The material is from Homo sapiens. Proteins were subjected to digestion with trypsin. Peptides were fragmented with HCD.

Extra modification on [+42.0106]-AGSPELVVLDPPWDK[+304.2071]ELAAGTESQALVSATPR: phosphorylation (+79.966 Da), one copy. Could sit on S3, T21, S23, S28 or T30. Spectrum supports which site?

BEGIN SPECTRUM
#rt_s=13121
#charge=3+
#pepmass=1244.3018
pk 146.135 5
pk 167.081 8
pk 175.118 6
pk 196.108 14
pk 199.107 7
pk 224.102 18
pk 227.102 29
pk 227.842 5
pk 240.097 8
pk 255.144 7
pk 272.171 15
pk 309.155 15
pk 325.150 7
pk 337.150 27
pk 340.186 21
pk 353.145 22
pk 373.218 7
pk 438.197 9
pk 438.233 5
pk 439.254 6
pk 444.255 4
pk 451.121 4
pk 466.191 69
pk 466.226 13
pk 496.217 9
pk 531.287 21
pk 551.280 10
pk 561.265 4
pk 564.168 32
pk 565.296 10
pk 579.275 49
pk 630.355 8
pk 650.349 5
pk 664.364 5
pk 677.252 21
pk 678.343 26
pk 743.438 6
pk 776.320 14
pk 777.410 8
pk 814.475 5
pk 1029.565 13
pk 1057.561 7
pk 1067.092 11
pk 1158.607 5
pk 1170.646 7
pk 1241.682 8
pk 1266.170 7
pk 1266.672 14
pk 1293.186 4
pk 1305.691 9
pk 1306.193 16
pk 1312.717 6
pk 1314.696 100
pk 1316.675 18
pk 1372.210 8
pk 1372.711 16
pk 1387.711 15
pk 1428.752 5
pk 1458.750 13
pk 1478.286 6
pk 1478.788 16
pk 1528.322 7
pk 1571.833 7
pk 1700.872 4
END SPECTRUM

Modification at S3 explains b5 at 564.168, b6 at 677.252 and y22^2 at 1314.696; modification at T21 does not. Evidence: b5 at 564.168, b6 at 677.252 and y22^2 at 1314.696. Fits S3. Does not fit S23. The observation of y5 at 531.287, b5 at 564.168 and y22^2 at 1314.696 is consistent with S3 and inconsistent with S28. The residue carrying it is S3: [+42.0106]-AGS[+79.9663]PELVVLDPPWDK[+304.2071]ELAAGTESQALVSATPR.

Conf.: 99%
Peak labels: 175.118 = y1 | 199.107 = TP internal | 227.102 = PE internal | 240.097 = b3-98 | 255.144 = y2-17 | 272.171 = y2 | 337.150 = b4-98 | 340.186 = PEL internal | 373.218 = y3 | 439.254 = PELV internal | 444.255 = y4 | 451.121 = GS[+79.9663]PE internal | 466.191 = b5-98 | 496.217 = DPPW internal | 531.287 = y5 | 564.168 = b5 | 579.275 = b6-98 | 630.355 = y6 | 677.252 = b6 | 678.343 = b7-98 | 743.438 = y7 | 776.320 = b7 | 777.410 = b8-98 | 814.475 = y8 | 1029.565 = y10 | 1057.561 = PPWDK[+304.2071]E internal | 1067.092 = y18^2 | 1158.607 = y11 | 1266.170 = y21^2 | 1266.672 = y21^2 13C | 1305.691 = y22-18^2 | 1306.193 = y22-17^2 | 1314.696 = y22^2 | 1316.675 = y13 | 1372.210 = y23^2 | 1372.711 = y23^2 13C | 1387.711 = y14 | 1428.752 = y24^2 | 1458.750 = y15 | 1478.286 = y25^2 | 1478.788 = y25^2 13C | 1571.833 = y16 | 1700.872 = y17